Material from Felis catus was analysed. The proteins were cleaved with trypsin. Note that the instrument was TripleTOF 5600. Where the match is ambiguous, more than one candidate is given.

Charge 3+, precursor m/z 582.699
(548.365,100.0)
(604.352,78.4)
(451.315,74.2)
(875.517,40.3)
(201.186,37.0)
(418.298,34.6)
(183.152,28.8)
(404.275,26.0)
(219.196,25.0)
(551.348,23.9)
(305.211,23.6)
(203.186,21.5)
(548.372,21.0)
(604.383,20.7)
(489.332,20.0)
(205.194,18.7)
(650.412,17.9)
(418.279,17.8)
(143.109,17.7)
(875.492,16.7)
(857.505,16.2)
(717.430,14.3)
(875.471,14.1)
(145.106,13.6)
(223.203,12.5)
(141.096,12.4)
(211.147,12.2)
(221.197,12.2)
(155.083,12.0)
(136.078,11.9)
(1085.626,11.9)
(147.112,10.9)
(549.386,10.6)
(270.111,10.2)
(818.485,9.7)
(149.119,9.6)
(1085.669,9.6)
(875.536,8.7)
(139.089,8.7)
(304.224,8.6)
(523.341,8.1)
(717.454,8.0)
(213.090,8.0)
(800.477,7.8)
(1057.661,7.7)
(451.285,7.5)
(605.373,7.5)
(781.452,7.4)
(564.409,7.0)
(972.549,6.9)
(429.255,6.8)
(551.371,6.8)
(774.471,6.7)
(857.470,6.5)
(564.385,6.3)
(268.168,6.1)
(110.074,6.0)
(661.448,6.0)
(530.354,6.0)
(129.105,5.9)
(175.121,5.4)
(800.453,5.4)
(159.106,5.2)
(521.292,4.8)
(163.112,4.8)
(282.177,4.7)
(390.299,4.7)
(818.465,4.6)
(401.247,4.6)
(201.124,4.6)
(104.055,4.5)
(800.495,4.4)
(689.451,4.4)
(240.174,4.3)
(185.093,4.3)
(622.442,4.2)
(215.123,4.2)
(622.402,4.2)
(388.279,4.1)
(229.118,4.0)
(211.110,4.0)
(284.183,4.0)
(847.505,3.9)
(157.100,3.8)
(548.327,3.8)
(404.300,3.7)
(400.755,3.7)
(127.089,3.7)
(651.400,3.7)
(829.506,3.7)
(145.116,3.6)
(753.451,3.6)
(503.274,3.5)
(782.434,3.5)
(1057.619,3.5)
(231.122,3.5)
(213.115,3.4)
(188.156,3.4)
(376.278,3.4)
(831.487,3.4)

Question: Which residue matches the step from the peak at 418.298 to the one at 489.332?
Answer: The residue matching the gap of 71.034 is alanine (A), residue mass 71.037.

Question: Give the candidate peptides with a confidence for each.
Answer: [iTRAQ8plex]-LADLTGPIIPK[iTRAQ8plex], almost certain, 99%

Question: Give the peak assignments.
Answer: whole tag (305.211), a1 (390.299), b1 (418.298), y1 (451.315), b2 (489.332), y2 (548.372), b3 (604.352), y3 (661.448), a4 (689.451), b4 (717.454), b5-H2O (800.477), b5 (818.485), b6-H2O (857.505), b6 (875.517), b7 (972.549), b8 (1085.669)

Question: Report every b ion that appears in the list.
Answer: b1, b2, b3, b4, b5, b6, b7 and b8.

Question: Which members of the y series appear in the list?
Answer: y1, y2 and y3.